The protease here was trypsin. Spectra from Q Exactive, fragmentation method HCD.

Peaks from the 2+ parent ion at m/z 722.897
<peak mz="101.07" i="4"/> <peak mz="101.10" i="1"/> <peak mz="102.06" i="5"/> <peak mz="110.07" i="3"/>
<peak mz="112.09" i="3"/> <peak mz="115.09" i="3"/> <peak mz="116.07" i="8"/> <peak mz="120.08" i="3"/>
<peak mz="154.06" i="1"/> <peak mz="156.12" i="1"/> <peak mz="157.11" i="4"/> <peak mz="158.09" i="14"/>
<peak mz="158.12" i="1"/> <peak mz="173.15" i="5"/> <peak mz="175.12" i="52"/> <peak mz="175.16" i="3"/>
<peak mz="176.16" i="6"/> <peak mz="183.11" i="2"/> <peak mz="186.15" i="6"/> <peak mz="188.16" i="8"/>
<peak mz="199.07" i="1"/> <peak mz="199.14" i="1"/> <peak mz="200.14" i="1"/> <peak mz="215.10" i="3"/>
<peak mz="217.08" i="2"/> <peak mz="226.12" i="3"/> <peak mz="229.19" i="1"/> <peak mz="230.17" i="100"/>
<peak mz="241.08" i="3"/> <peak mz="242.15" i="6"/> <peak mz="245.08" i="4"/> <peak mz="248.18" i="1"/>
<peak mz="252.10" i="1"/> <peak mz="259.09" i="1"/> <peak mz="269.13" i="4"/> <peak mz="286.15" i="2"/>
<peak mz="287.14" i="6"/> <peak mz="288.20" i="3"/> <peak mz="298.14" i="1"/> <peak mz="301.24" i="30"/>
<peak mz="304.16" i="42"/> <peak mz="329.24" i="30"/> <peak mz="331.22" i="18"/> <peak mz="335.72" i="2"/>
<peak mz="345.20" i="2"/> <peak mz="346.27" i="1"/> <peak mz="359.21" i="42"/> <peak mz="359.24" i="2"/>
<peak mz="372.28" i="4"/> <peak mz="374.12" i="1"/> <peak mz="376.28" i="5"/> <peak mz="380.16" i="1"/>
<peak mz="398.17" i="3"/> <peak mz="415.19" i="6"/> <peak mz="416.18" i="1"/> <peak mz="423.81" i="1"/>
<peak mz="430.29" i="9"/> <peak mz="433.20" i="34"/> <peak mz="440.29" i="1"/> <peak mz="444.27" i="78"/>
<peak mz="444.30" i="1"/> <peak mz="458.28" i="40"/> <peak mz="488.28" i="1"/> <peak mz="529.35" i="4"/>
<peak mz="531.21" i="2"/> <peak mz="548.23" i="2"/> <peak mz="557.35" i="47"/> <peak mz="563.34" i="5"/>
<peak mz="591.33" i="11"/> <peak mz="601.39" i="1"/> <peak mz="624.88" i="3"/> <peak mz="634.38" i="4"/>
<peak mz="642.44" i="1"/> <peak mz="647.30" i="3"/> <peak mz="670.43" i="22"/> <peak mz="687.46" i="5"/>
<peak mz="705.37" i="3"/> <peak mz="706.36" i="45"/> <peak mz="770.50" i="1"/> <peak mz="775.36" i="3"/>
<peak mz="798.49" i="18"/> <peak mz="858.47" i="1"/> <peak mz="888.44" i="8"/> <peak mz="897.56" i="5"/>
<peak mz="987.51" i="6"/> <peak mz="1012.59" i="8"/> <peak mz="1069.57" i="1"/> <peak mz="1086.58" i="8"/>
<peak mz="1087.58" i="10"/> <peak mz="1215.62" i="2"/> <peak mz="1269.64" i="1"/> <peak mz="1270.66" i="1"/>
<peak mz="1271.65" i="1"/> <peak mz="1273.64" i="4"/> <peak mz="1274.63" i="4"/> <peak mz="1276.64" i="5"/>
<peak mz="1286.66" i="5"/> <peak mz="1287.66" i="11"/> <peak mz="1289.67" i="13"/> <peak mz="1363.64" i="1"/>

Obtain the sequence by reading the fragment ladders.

The neutral mass of the precursor (m/z 722.897, 2+) is 1443.779 Da.

y series | from C-terminus | start H2O + H+ (19.018):
y1 175.12: +156.10 = R
y2 304.16: +129.04 = E
y3 433.20: +129.04 = E
y4 548.23: +115.03 = D
y5 647.30: +99.07 = V
y6 775.36: +128.06 = Q
y7 888.44: +113.08 = L/I
y8 987.51: +99.07 = V
y9 1086.58: +99.07 = V
Remainder from the last y ion to MH+: 358.21 = E with the terminal +229.16

Reading the b ions from the N-terminus, with a proton (1.007) as the start:
b1 359.21: +358.20 = E with the terminal +229.16
b2 458.28: +99.07 = V
b3 557.35: +99.07 = V
b4 670.43: +113.08 = L/I
b5 798.49: +128.06 = Q
b6 897.56: +99.07 = V
b7 1012.59: +115.03 = D
From the last b ion to the whole peptide (MH+ - H2O): 414.19 = a stretch that the mass alone does not identify

This spectrum was matched to [TMT6plex]-EVVLQVDEER, which has a computed mass of 1443.777 Da. The masses do not tell L from I, so that choice is not read from the ladders.

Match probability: 99%
Fragment annotation:
- 101.07: imm(Q)
- 102.06: imm(E)
- 112.09: imm(R-NH3)
- 157.11: y1-H2O
- 158.09: y1-NH3
- 175.12: y1
- 199.14: internal VV
- 215.10: internal VD
- 217.08: internal DE-CO
- 230.17: cleaved tag
- 241.08: internal EE-H2O
- 242.15: internal LQ
- 245.08: internal DE
- 259.09: internal EE
- 286.15: y2-H2O
- 287.14: y2-NH3
- 304.16: y2
- 331.22: a1
- 359.21: b1
- 374.12: internal DEE
- 415.19: y3-H2O
- 416.18: y3-NH3
- 430.29: a2
- 433.20: y3
- 440.29: internal VVLQ
- 458.28: b2
- 529.35: a3
- 531.21: y4-NH3
- 548.23: y4
- 557.35: b3
- 642.44: a4
- 647.30: y5
- 670.43: b4
- 770.50: a5
- 775.36: y6
- 798.49: b5
- 888.44: y7
- 897.56: b6
- 987.51: y8
- 1012.59: b7
- 1086.58: y9
- 1087.58: y9 M+1